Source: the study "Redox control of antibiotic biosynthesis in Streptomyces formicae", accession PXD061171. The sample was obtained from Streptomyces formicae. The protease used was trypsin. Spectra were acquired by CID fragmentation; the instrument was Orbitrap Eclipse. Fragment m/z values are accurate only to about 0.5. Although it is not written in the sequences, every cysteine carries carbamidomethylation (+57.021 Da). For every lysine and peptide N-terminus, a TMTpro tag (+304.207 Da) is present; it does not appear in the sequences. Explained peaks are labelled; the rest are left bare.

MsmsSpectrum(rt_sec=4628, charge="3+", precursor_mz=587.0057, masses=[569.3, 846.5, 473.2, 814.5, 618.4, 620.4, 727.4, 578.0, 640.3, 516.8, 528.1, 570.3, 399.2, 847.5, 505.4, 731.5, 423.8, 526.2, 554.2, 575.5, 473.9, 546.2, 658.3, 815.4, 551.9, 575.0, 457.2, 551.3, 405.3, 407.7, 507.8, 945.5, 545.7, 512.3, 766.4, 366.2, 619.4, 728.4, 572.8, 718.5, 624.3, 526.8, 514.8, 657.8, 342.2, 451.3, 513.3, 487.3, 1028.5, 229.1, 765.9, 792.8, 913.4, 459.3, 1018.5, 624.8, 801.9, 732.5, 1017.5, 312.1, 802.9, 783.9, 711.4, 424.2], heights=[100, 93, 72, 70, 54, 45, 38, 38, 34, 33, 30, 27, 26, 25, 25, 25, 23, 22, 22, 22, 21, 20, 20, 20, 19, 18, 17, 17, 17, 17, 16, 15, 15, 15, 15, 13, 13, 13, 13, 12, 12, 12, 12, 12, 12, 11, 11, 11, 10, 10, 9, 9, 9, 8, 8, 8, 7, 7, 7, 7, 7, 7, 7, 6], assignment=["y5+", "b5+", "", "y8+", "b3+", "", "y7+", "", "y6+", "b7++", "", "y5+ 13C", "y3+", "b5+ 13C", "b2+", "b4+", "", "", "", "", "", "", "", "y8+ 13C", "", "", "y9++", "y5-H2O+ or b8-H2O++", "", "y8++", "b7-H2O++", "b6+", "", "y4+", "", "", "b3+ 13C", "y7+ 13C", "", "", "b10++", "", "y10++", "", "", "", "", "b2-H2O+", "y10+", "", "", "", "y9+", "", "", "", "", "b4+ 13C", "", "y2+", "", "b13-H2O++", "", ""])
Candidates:
* SILLDVSSAGLSHR - 0.99
Modified residues: only the fixed ones
Monoisotopic mass: 1757.9960 Da
Cleavages seen: 11 of 13
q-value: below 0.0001
Source protein: Thymidylate kinase (tmk, A0A291QD58)
Order not shown by the fragments: S1-I2, H13-R14